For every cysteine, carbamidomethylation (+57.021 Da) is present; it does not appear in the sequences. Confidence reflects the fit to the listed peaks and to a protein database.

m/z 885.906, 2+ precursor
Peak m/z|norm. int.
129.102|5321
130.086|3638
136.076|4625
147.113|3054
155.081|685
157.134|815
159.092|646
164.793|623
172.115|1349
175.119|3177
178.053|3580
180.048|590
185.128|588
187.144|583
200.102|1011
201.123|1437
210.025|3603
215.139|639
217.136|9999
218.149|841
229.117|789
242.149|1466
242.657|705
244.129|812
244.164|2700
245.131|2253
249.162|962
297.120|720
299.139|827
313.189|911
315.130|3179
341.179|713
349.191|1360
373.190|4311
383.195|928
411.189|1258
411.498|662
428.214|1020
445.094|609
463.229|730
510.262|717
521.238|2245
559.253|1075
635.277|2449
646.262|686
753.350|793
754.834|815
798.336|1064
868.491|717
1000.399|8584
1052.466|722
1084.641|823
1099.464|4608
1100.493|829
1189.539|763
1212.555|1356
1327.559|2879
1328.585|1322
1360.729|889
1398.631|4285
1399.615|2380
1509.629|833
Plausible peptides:
- MIQADLVDSYNGDMAK (prob. 0.99)
Molecular formula: C74H119N19O27S2
Calculated mass: 1769.7964 Da
Explained intensity: 65%
Backbone bonds with an ion: 12 of 15
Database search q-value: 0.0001
Observed mass: 1769.797 Da
Order taken from the database: M1-I2, D8-S9, G12-D13
Fragment matches:
y1 147.11
y2 218.15
y3 349.19
y5 521.24
y6 635.28
y7 798.34
y9 1000.40
y10 1099.46
y11 1212.56
y12 1327.56
y13 1398.63
b2 245.13
b3 373.19
b5 559.25
y1-H2O 129.10
y1-NH3 130.09
y2-NH3 201.12
y14-NH3 1509.63
y14-H2O(2+) 754.83
a2 217.14
internal-QA 200.10
internal-DL 229.12
internal-IQ 242.15
internal-QAD 315.13
internal-IQAD 428.21
Imm-Y 136.08

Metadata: The protease here was trypsin. Spectrometer: Q Exactive HF.